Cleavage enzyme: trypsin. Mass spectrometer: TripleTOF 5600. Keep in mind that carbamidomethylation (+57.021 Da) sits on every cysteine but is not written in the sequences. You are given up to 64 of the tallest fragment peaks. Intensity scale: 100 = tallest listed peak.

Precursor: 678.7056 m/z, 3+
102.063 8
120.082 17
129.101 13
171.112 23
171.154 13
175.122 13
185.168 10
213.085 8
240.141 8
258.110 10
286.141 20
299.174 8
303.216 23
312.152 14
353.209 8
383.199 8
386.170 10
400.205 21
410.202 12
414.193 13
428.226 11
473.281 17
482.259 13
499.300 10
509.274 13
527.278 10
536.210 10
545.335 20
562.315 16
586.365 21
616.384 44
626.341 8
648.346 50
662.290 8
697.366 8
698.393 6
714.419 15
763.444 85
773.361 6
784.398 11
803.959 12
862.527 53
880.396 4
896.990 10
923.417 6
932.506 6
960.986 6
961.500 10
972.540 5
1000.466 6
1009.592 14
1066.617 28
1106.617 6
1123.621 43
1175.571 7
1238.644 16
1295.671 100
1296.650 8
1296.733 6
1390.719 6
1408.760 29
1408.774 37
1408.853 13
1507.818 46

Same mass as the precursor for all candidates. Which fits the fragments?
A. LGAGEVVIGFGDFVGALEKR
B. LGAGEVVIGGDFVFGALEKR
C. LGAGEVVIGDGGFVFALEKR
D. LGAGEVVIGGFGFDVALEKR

C
Tally of matched b and y ions: 16 for A, 17 for B, 22 for C and 16 for D.

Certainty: almost certain, 99%
Peak identities:
ion	m/z
immonium F	120.08
b2	171.11
y1	175.12
internal-AGE	258.11
internal-GEV	286.14
b4	299.17
y2	303.22
b5-18	410.20
b6-18	509.27
b6	527.28
y4	545.34
y10^2+	562.32
y5	616.38
b7	626.34
y12^2+	648.35
y6	763.44
y15^2+	803.96
y7	862.53
y17^2+	896.99
y18^2+	932.51
y8	1009.59
y9	1066.62
y10-17	1106.62
y10	1123.62
y11	1238.64
y12	1295.67
y13	1408.76
y14	1507.82